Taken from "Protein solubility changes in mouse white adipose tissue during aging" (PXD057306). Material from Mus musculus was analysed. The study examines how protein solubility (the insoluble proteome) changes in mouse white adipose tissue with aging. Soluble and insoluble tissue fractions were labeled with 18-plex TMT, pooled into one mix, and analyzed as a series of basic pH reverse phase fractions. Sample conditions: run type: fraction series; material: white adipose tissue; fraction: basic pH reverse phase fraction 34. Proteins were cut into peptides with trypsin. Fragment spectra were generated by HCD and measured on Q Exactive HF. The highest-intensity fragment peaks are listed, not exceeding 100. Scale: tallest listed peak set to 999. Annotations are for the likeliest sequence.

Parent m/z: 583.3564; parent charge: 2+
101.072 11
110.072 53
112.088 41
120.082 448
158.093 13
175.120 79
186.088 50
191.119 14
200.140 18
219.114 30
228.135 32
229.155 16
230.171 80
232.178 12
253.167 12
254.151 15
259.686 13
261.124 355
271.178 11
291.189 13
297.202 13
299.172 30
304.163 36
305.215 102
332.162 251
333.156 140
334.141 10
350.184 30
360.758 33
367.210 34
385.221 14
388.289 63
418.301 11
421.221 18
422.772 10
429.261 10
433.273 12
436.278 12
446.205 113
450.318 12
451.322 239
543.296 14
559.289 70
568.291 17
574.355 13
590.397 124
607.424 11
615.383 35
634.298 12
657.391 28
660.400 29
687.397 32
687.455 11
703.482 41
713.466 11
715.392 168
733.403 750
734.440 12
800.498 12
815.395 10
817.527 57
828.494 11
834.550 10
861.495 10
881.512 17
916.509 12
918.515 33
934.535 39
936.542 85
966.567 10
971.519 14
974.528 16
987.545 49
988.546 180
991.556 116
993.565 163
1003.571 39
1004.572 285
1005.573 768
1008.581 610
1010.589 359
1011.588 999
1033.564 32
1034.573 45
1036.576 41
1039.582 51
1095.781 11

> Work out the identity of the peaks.
451.32 -> y1 +K[+304.2071]; 607.42 -> y2 +R; 834.55 -> y4 +NL; 261.12 -> b2 +[+42.0106]-AF; 332.16 -> b3 +A; 446.21 -> b4 +N; 559.29 -> b5 +L; 715.39 -> b6 +R; 590.40 -> y2-17; 703.48 -> y3-17; 817.53 -> y4-17; 687.40 -> a6; 574.36 -> parent-18^2; 299.17 -> ANL internal; 333.16 -> FAN internal; 112.09 -> imm R-17; 120.08 -> imm F; 305.22 -> whole tag

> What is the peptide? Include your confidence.
[+42.0106]-AFANLRK[+304.2071]
Est. probability: 0.95

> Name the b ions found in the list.
b2, b3, b4, b5 and b6.

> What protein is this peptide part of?
Leucine-rich repeat transmembrane protein FLRT2 (Flrt2, Q8BLU0), residues 271 to 277; it is shared, with other genes numbering 1.

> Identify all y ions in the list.
y1, y2 and y4.